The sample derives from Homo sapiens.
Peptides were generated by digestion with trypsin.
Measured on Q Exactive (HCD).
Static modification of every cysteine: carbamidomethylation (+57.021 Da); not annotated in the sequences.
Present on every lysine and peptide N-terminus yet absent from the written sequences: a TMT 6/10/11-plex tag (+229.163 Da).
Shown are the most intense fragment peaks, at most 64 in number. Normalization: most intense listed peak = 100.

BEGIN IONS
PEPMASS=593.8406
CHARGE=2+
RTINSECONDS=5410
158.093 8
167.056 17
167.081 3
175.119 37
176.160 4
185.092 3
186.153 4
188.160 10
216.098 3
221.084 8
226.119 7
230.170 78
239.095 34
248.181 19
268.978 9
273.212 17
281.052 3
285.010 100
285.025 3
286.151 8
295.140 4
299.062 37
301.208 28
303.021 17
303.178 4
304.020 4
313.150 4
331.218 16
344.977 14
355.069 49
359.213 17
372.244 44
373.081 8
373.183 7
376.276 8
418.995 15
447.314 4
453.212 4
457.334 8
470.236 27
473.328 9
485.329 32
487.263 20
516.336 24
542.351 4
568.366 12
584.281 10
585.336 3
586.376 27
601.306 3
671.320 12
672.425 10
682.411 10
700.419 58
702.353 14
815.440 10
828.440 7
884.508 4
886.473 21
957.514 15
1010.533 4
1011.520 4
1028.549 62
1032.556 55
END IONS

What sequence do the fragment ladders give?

Precursor m/z 593.8406, charge 2+, neutral mass 1185.667 Da.

We read the y series from the C-terminus, starting from water plus a proton (19.018):
y1 175.119: +156.101 = R
y2 303.178: +128.059 = Q
y4 487.263: +184.085 = a gap (could be P + S, in either order)
y5 601.306: +114.043 = N
y6 702.353: +101.047 = T
y7 815.440: +113.087 = L/I
y8 886.473: +71.033 = A
From the last y ion up to MH+: 300.20 = A with the terminal +229.16

b ladder, starting at 1.007 for a proton, read from the N-terminus:
b1 301.208: +300.201 = A with the terminal +229.16
b2 372.244: +71.036 = A
b3 485.329: +113.085 = L/I
b4 586.376: +101.047 = T
b5 700.419: +114.043 = N
b7 884.508: +184.089 = a gap (could be P + S, in either order)
MH+ minus water minus the last b ion: 284.16 = a gap (could be Q + R, in either order)

From these steps alone: AALTN[184.089 Da]QR. I and L are not distinguished.

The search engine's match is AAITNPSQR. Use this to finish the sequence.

184.089 Da is PS, whose residues add up to 184.085.
Whole peptide: calculated 1185.667 Da, measured 1185.667.

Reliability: 0.99
Explained peaks:
y1-17 158.093
y1 175.119
whole tag 230.170
a1 273.212
y2-17 286.151
int. TNP-18 295.140
b1 301.208
y2 303.178
int. TNP 313.150
b2 372.244
y3-17 373.183
a3 457.334
y4-17 470.236
b3 485.329
y4 487.263
b4-18 568.366
y5-17 584.281
b4 586.376
y5 601.306
a5 672.425
b5-18 682.411
b5 700.419
y6 702.353
y7 815.440
b7 884.508
y8 886.473